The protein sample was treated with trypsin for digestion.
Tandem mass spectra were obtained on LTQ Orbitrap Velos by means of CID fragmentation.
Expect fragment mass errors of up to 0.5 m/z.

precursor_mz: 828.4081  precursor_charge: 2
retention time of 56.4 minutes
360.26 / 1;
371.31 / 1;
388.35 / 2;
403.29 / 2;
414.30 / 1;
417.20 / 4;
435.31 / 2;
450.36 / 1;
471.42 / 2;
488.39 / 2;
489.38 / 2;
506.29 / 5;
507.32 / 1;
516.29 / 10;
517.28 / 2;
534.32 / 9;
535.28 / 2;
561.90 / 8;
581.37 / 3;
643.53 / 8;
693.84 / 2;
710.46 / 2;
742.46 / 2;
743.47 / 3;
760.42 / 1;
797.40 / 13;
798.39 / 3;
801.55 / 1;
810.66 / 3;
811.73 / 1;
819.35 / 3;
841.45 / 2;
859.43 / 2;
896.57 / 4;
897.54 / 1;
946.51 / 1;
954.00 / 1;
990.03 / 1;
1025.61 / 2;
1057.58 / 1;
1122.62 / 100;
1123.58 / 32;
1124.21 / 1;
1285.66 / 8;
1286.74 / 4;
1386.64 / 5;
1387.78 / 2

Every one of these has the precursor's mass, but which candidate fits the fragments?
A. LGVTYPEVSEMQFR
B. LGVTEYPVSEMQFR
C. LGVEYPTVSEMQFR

Which one? A, LGVTYPEVSEMQFR. Per candidate, the matched b and y ions number 18 for A, 14 for B and 12 for C.

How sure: 0.99
Fragment matches:
y_3 450.36
a_5 506.29
b_5-H2O 516.29
b_5 534.32
b_5 isotope 535.28
y_9 2+ 561.90
y_4 581.37
y_10 2+ 643.53
b_7-H2O 742.46
b_7 760.42
y_6 797.40
y_6 isotope 798.39
parent-H2O 2+ 819.35
b_8-H2O 841.45
b_8 859.43
y_7 896.57
y_7 isotope 897.54
b_9 946.51
y_9 1122.62
y_9 isotope 1123.58
y_10 1285.66
y_10 isotope 1286.74
y_11 1386.64
y_11 isotope 1387.78